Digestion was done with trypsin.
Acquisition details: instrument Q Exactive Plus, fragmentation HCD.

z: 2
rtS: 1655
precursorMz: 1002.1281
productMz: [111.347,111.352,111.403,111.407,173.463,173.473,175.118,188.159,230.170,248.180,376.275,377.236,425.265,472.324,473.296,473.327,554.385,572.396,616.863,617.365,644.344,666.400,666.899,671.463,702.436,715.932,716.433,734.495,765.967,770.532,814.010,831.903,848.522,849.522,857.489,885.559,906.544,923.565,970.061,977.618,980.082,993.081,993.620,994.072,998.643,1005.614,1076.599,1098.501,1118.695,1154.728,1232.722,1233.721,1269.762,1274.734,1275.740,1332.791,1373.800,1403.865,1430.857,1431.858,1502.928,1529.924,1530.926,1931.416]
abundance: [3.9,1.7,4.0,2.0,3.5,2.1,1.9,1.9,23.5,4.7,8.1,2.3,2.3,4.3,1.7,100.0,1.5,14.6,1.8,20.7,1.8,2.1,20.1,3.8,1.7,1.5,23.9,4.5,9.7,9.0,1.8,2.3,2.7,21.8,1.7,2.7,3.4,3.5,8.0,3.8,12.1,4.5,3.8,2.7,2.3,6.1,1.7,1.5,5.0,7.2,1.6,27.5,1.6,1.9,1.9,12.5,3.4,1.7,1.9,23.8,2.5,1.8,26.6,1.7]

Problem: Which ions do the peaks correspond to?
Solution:
  376.275 y1 +K[+229.1629]
  473.327 y2 +P
  572.396 y3 +V
  671.463 y4 +V
  770.532 y5 +V
  885.559 y6 +D
  998.643 y7 +L
  1154.728 y9 +GV
  1269.762 y10 +N[+0.9840]
  814.010 y11 2+ +K[+229.1629]
  377.236 b1 +[+229.1629]-F
  734.495 b2 +K[+229.1629]
  849.522 b3 +N[+0.9840]
  906.544 b4 +G
  1005.614 b5 +V
  1118.695 b6 +L
  1233.721 b7 +D
  617.365 b7 2+
  1332.791 b8 +V
  666.899 b8 2+
  1431.858 b9 +V
  716.433 b9 2+
  1530.926 b10 +V
  765.967 b10 2+
  554.385 y3-H2O
  977.618 a5
  1403.865 a9
  1502.928 a10
  993.620 precursor-NH3 2+
  230.170 cleaved tag

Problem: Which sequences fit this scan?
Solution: [+229.1629]-FK[+229.1629]N[+0.9840]GVLDVVVPK[+229.1629] [very strong]

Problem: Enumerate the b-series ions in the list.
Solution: b1, b2, b3, b4, b5, b6, b7, b8, b9 and b10.

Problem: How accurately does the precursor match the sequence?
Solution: Taking 1002.1290 as the calculated m/z, the error equals -0.9 ppm.

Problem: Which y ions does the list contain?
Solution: y1, y2, y3, y4, y5, y6, y7, y9, y10 and y11.